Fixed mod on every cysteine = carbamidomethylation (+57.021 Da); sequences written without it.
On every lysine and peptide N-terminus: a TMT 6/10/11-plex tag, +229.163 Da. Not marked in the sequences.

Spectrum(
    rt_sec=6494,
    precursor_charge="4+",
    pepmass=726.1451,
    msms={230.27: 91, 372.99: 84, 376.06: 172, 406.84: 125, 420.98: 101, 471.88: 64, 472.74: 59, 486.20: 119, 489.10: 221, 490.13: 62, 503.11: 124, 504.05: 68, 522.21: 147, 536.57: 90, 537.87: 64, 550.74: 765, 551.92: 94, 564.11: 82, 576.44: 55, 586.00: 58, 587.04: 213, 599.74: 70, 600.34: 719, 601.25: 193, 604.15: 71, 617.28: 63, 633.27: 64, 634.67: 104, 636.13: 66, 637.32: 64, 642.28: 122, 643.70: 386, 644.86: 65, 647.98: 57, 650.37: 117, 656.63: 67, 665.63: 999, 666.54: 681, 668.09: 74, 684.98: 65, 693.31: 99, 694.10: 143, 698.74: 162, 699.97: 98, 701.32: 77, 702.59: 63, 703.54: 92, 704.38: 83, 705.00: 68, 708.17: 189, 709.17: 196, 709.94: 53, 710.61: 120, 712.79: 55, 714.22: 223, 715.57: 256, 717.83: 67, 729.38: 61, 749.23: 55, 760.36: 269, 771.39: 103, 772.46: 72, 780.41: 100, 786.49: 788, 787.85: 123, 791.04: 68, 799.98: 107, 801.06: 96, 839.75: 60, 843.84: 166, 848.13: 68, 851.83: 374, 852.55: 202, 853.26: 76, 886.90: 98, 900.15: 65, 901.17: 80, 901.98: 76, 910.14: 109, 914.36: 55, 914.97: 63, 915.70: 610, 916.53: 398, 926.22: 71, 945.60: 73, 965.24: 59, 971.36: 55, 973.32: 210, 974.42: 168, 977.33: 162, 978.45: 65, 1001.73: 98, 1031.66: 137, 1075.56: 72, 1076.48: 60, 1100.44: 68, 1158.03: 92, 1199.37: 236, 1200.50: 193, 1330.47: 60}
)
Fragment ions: y4 503.11 | y8 973.32 | y9 1330.47 | y9++ 665.63 | y12++ 851.83 | y13++ 901.17 | y15++ 1031.66 | y18++ 1158.03 | b1 587.04 | b5 971.36 | b5++ 486.20 | b6 1100.44 | b6++ 550.74 | b7 1199.37 | b7++ 600.34 | b10++ 786.49 | b11+++ 643.70 | y10-H2O++ 714.22 | b7 13C 1200.50
What it could be:
- KGPVMEVPCDKPFPEEQAR - 0.98
Modified residues: only the fixed ones
Calculated monoisotopic mass: 2900.5497 Da
Bonds covered: 8 of 18
Protein: Calcium/calmodulin-dependent protein kinase kinase 1 (Camkk1, Q8VBY2)
Protein positions: 235-253
Taxon: Mus musculus
Observed mass: 2900.551 Da
Stretches of unproven order: G2-V4, P8-D10, P12-E15, E16-R19

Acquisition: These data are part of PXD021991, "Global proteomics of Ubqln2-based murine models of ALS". The study's record names Homo sapiens and Mus musculus. The sample was digested using trypsin. The peptide ions were fragmented by CID. Fragment m/z values are accurate only to about 0.5.